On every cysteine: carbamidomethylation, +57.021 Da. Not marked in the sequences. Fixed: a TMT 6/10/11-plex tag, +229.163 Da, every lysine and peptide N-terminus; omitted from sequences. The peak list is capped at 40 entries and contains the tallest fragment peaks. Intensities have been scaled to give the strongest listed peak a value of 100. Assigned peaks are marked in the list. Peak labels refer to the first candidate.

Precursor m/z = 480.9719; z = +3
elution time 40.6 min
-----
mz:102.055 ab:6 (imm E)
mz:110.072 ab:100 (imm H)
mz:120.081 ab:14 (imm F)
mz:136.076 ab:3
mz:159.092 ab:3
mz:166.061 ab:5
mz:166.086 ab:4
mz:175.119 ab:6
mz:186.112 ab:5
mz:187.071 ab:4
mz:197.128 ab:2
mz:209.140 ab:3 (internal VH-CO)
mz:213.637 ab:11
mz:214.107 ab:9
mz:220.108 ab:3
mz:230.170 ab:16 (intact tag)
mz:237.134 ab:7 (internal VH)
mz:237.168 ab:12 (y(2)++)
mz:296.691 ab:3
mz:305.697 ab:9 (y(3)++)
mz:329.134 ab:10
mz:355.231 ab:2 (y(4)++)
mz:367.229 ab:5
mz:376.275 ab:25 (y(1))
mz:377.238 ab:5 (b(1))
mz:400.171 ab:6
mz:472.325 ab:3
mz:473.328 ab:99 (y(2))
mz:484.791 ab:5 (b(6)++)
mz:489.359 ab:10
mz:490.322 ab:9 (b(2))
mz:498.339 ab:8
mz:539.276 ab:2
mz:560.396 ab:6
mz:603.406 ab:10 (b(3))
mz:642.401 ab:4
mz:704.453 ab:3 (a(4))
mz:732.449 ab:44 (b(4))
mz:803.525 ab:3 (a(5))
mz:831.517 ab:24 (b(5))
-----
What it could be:
1. FLLEVHPK, confident, 99%
Modified residues: only the fixed ones; Elemental formula: C64[13C]8H115N13[15N]2O15; Precursor error: +2.3 ppm; Explained intensity: 78%; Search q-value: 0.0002; Observed mass: 1439.894 Da; Order taken from the database: none

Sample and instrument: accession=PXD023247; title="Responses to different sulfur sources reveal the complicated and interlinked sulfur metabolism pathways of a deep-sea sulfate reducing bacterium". The sample material stems from Oceanidesulfovibrio marinus. The sample was digested using trypsin. Peptides were fragmented with HCD and the spectra were recorded on Q Exactive Plus.